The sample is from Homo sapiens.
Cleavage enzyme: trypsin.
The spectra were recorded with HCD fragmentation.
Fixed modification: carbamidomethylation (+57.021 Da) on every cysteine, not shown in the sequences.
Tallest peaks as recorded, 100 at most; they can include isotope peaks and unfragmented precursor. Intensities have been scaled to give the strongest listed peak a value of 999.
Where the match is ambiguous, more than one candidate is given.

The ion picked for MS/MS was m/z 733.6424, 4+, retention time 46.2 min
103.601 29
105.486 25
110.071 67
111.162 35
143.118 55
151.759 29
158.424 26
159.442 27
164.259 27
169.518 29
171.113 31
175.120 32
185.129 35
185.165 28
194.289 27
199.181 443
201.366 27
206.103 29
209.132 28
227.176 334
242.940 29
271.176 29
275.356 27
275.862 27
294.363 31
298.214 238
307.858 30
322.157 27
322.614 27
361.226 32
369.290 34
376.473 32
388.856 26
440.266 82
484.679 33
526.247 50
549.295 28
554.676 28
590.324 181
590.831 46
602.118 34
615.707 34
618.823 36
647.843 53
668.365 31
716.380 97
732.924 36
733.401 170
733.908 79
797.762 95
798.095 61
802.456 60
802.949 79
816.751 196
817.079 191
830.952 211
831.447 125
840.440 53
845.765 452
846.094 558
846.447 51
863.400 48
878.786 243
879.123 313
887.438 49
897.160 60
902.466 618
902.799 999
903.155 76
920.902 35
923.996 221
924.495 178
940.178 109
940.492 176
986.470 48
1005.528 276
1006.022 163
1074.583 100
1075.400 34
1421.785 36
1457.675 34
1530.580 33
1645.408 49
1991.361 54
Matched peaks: y_1 +R = 175.120, y_4 +PPA = 440.266, y_10++ = 590.324, y_11++ +D = 647.843, y_15++ = 830.952, y_16++ +W = 923.996, y_17++ +Y = 1005.528, y_18+++ +H = 716.380, y_21+++ +GPF = 816.751, y_22+++ +S = 845.765, y_23+++ +V = 878.786, y_24+++ +A = 902.466, b_2 +LL = 227.176, b_3 +A = 298.214, a_2 = 199.181, internal-AV-CO = 143.118, internal-AV = 171.113, internal-LA = 185.129, imm. H = 110.071, y_10++ isotope = 590.831, y_21+++ isotope = 817.079, y_15++ isotope = 831.447, y_22+++ isotope = 846.094, y_23+++ isotope = 879.123, y_24+++ isotope = 902.799, y_16++ isotope = 924.495, y_17++ isotope = 1006.022
Sequence: LLAVSGPFHYWGPVIDGHFLREPPAR
Certainty: strong
Mods: none | Calculated mass: 2930.5344 Da | Precursor error: +2.1 ppm | Explained intensity: 71% | Bonds covered: 12 of 25 | Protein match: Thyroglobulin (TG, P01266) | Measured neutral mass: 2930.540 Da